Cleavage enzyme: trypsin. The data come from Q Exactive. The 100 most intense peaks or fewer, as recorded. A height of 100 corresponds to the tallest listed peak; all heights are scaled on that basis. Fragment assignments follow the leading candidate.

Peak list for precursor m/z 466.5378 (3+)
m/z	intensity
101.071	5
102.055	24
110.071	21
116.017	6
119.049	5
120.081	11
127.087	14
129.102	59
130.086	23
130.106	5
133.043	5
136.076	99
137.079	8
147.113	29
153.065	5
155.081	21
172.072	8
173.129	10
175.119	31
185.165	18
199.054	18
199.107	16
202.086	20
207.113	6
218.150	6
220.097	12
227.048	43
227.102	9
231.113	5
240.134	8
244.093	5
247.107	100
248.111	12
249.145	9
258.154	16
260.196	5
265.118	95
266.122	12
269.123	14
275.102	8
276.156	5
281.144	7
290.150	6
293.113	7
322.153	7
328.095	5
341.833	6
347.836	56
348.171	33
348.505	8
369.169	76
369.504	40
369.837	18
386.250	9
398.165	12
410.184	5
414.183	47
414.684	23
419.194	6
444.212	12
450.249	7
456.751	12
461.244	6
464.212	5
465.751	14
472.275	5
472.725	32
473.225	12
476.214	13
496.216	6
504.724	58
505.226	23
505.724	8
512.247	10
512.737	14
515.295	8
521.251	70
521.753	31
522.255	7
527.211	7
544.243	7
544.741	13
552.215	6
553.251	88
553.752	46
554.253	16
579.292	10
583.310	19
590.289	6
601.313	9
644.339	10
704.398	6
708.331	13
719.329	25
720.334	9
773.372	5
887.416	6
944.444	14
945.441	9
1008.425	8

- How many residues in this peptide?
  Length: 11 residues.

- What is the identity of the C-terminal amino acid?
  Arginine, written R.

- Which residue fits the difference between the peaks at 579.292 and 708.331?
  A residue mass of 129.043, that of glutamate (E), matches the observed gap of 129.039.

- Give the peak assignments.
  a1+ = 102.06, imm(Y) = 136.08, imm(Y) isotope = 137.08, y2-NH3++ = 153.07, y1+ = 175.12, y2-CH4SO+ = 258.15, a2+ = 265.12, a2+ isotope = 266.12, int(PGN) = 269.12, b2-H2O+ = 275.10, y4-H2O++ = 281.14, y4++ = 290.15, b2+ = 293.11, y2+ = 322.15, y9+++ = 369.17, y9+++ isotope = 369.50, y9+++ 2nd isotope = 369.84, y3-CH4SO+ = 386.25, int(PGNE) = 398.17, y6-H2O++ = 410.18, y6++ = 419.19, y7-CH4SO++ = 444.21, y3+ = 450.25, y8-CH4SO++ = 472.73, y8-CH4SO++ isotope = 473.23, y7++ = 476.21, y8-NH3++ = 496.22, y8++ = 504.72, y8++ isotope = 505.23, y8++ 2nd isotope = 505.72, y4-CH4SO+ = 515.30, y9-CH4SO++ = 521.25, y9-CH4SO++ isotope = 521.75, y9-CH4SO++ 2nd isotope = 522.26, int(PGNEE) = 527.21, y9-H2O++ = 544.24, y9-NH3++ = 544.74, y9++ = 553.25, y9++ isotope = 553.75, y9++ 2nd isotope = 554.25, y4+ = 579.29, y5-CH4SO+ = 644.34, y5+ = 708.33, y7-CH4SO+ = 887.42, y8-CH4SO+ = 944.44, y8-CH4SO+ isotope = 945.44

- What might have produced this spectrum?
  EYPGNEEEKM(ox)R
Confidence: 99%
Runners-up: -